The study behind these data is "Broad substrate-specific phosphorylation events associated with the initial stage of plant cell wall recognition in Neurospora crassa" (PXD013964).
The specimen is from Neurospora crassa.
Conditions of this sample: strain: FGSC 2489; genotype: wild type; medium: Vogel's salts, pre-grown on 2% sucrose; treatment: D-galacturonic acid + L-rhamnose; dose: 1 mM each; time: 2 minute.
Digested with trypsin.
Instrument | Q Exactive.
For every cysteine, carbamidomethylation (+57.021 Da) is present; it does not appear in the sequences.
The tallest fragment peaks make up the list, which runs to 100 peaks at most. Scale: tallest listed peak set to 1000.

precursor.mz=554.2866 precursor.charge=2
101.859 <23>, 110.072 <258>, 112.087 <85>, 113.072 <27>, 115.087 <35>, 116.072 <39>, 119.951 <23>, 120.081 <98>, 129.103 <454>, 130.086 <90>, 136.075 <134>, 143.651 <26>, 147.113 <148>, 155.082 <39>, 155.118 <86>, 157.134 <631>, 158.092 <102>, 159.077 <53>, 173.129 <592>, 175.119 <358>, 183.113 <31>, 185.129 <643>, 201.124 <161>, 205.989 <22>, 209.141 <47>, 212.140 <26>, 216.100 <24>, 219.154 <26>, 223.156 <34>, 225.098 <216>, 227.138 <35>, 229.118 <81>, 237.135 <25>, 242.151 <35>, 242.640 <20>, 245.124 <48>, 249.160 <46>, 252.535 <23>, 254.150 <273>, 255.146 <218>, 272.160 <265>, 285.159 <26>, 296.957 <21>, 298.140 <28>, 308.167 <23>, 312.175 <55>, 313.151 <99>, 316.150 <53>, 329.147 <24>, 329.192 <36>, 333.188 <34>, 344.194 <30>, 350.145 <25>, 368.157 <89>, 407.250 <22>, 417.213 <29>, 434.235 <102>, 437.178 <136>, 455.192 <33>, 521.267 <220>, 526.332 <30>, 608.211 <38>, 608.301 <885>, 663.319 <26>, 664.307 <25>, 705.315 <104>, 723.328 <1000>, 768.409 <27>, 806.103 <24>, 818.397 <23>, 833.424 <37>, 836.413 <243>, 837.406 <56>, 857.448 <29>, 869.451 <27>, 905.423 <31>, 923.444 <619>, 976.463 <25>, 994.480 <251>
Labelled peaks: 175.119 is y1 +R, 333.188 is y3 +AS, 434.235 is y4 +T, 521.267 is y5 +S, 608.301 is y6 +S, 723.328 is y7 +D, 836.413 is y8 +L, 923.444 is y9 +S, 994.480 is y10 +A, 185.129 is b2 +LA, 272.160 is b3 +S, 158.092 is y1-NH3, 245.124 is y2-NH3, 417.213 is y4-NH3, 705.315 is y7-H2O, 818.397 is y8-H2O, 905.423 is y9-H2O, 976.463 is y10-H2O, 254.150 is b3-H2O, 157.134 is a2, 159.077 is int(AS), 173.129 is int(SL-CO), 183.113 is int(SL-H2O), 201.124 is int(SL), 229.118 is int(LD), 298.140 is int(SLD-H2O), 316.150 is int(SLD), 112.087 is immonium R-NH3
Possible identities:
1. LASLDSSTASR - 99%
Modified residues: none; Molecular formula: C44H78N14O19; Precursor mass error: +1.7 ppm; Matched intensity: 68%; Taxon: Neurospora crassa; Residues whose order the peaks leave open: A9-S10